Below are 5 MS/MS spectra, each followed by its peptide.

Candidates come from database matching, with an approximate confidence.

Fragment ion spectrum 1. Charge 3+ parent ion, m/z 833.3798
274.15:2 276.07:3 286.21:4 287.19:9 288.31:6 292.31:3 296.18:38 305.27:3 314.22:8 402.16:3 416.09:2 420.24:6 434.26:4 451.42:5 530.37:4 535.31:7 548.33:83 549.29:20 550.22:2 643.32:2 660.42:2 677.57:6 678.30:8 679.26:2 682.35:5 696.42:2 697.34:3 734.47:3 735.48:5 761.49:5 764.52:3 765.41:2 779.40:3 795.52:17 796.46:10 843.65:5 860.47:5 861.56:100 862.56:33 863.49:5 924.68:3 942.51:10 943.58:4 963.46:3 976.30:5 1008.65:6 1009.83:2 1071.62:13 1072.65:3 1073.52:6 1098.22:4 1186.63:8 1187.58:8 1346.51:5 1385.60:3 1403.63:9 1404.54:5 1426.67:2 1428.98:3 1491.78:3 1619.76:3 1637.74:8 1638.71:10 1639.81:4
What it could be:
1. (itraq8)-DDM(ox)IFEDC(cam)GSM(ox)PSEPK(itraq8)	99%
Annotated peaks: 420.24 [b1] | 451.42 [y1] | 535.31 [b2] | 548.33 [y2 or y7²⁺] | 660.42 [y3-NH3] | 677.57 [y3] | 682.35 [b3] | 764.52 [y4] | 795.52 [b4] | 796.46 [b4 M+1] | 861.56 [y5] | 862.56 [y5 M+1] | 942.51 [b5] | 943.58 [b5 M+1] | 1008.65 [y6] | 1009.83 [y6 M+1] | 1071.62 [b6] | 1072.65 [b6 M+1] | 1186.63 [b7] | 1346.51 [b8] | 1385.60 [b9-H2O] | 1403.63 [b9] | 1404.54 [b9 M+1] | 1619.76 [b11-H2O] | 1637.74 [b11]

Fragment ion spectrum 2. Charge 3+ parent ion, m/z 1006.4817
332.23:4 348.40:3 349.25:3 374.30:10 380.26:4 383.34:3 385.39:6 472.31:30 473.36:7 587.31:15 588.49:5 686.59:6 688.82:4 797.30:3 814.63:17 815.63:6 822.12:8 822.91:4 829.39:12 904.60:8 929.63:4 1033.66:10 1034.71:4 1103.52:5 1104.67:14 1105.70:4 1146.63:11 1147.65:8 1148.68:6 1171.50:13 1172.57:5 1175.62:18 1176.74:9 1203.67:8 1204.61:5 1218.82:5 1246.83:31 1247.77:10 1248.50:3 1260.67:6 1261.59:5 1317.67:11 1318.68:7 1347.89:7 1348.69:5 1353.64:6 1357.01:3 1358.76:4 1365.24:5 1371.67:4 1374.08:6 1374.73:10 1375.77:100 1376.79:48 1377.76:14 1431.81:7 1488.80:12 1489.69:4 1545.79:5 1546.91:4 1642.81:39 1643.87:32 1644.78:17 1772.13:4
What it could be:
1. (itraq8)-SRNLEEAAAEPGGGGGGGGC(cam)DQVDSIPR	99%
Annotated peaks: 385.39 [y3] | 472.31 [y4] | 473.36 [y4 M+1] | 587.31 [y5] | 686.59 [y6] | 814.63 [y7] | 815.63 [y7 M+1] | 822.12 [y18²⁺] | 904.60 [b5] | 929.63 [y8] | 1033.66 [b6] | 1034.71 [b6 M+1] | 1104.67 [b7] | 1105.70 [b7 M+1] | 1146.63 [y10] | 1147.65 [y10 M+1] | 1175.62 [b8] | 1176.74 [b8 M+1] | 1203.67 [y11] | 1204.61 [y11 M+1] | 1218.82 [a9] | 1246.83 [b9] | 1247.77 [b9 M+1] | 1260.67 [y12] | 1261.59 [y12 M+1] | 1317.67 [y13] | 1318.68 [y13 M+1] | 1347.89 [a10] | 1358.76 [b10-NH3] | 1374.73 [y14] | 1375.77 [b10] | 1376.79 [b10 M+1] | 1431.81 [y15] | 1488.80 [y16] | 1489.69 [y16 M+1] | 1545.79 [y17] | 1546.91 [y17 M+1] | 1642.81 [y18]

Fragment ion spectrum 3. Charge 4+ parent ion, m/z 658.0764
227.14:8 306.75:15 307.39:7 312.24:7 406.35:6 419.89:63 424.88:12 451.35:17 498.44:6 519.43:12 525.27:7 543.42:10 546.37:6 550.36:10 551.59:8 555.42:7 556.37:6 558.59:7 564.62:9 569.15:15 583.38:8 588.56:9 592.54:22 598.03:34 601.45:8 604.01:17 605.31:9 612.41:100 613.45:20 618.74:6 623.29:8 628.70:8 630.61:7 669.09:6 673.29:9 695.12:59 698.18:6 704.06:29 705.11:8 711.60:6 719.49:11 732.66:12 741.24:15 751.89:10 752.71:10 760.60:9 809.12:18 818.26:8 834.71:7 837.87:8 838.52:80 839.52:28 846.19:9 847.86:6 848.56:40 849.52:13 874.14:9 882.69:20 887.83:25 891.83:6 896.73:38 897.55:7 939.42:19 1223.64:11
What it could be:
1. (itraq8)-TLEAEFNNPC(cam)PLTPEPGEGPR	99%
Annotated peaks: 306.75 [y6²⁺] | 312.24 [y3-NH3] | 406.35 [b1] | 419.89 [y8²⁺] | 424.88 [b5²⁺] | 519.43 [b2] | 612.41 [y6] | 613.45 [y6 M+1] | 695.12 [y13-H2O²⁺] | 704.06 [y13²⁺] | 719.49 [b4] | 741.24 [b10²⁺ or y7] | 751.89 [y14-H2O²⁺] | 809.12 [y15-H2O²⁺] | 838.52 [y8] | 839.52 [y8 M+1] | 846.19 [b12²⁺] | 848.56 [b5] | 849.52 [b5 M+1] | 882.69 [y16-H2O²⁺] | 896.73 [b13²⁺] | 939.42 [y9] | 1223.64 [b8]

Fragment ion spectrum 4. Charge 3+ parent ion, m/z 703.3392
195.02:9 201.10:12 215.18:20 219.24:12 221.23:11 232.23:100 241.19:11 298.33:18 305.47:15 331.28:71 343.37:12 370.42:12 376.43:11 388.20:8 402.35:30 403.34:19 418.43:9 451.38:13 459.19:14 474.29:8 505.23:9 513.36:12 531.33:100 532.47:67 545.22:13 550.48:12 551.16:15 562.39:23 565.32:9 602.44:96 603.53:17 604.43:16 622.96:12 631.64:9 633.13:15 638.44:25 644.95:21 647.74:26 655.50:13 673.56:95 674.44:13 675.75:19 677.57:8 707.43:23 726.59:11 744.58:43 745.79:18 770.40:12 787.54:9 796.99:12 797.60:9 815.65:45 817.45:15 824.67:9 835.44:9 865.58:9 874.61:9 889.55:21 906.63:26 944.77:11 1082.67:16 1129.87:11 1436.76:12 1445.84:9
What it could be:
1. (itraq8)-GEATGDAEEEAAAAEAVGR	99%
Annotated peaks: 215.18 [y2-NH3] | 232.23 [y2] | 331.28 [y3] | 402.35 [y4] | 513.36 [y5-H2O] | 531.33 [y5] | 562.39 [b3] | 602.44 [y6] | 603.53 [y6 M+1] | 638.44 [b10-H2O²⁺] | 647.74 [b10²⁺] | 655.50 [y7-H2O] | 673.56 [y7] | 674.44 [y7 M+1] | 744.58 [y8] | 815.65 [y9] | 817.45 [b6-H2O] | 835.44 [b6] | 906.63 [b7] | 1445.84 [y15]

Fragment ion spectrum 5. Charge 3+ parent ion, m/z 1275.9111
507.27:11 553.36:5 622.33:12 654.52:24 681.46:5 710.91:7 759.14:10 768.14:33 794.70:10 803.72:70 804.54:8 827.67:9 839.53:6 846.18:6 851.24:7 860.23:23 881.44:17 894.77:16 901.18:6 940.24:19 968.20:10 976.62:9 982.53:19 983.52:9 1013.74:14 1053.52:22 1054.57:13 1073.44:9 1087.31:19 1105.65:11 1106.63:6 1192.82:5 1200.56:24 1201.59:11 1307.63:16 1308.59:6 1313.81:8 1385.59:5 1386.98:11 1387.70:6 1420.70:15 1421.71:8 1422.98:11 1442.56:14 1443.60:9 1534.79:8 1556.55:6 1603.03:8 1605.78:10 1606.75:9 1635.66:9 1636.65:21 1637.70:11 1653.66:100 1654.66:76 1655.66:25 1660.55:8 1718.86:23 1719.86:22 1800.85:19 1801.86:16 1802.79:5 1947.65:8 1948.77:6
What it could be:
1. (itraq8)-QTFTGHESDINAIC(cam)FFPNGNAFATGSDDATC(cam)R	99%
Annotated peaks: 507.27 [y4] | 553.36 [b7²⁺] | 622.33 [y5] | 654.52 [b9²⁺] | 681.46 [b3] | 710.91 [b10²⁺] | 768.14 [b11²⁺] | 803.72 [b12²⁺] | 827.67 [y16²⁺] | 839.53 [b5] | 860.23 [b13²⁺] | 881.44 [y8] | 901.18 [y17²⁺] | 940.24 [b14²⁺] | 976.62 [b6] | 982.53 [y9] | 983.52 [y9 M+1] | 1013.74 [b15²⁺] | 1053.52 [y10] | 1087.31 [b16²⁺] | 1105.65 [b7] | 1106.63 [b7 M+1] | 1200.56 [y11] | 1201.59 [y11 M+1] | 1307.63 [b9] | 1313.81 [b21²⁺] | 1385.59 [y13] | 1420.70 [b10] | 1421.71 [b10 M+1] | 1422.98 [b23²⁺] | 1442.56 [y14] | 1443.60 [y14 M+1] | 1534.79 [b11] | 1556.55 [y15] | 1603.03 [b27²⁺] | 1605.78 [b12] | 1606.75 [b12 M+1] | 1653.66 [y16] | 1654.66 [y16 M+1] | 1660.55 [b28²⁺] | 1718.86 [b13] | 1719.86 [b13 M+1] | 1800.85 [y17] | 1801.86 [y17 M+1]

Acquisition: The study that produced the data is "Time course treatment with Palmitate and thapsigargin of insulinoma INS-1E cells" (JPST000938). The biological material was derived from Rattus rattus. Rat INS-1E insulinoma cells were treated with palmitate or thapsigargin over a time course (0, 4, 16, 24 h) in biological duplicate, each set labelled with iTRAQ 8-plex. The study maps the beta-cell proteome response to lipotoxicity and ER stress. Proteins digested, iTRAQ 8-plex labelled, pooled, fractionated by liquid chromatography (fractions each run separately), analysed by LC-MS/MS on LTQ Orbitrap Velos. Protein cleavage by trypsin. Acquisition: CID on LTQ Orbitrap Velos. The fragment scans are low resolution (about ±0.5 m/z).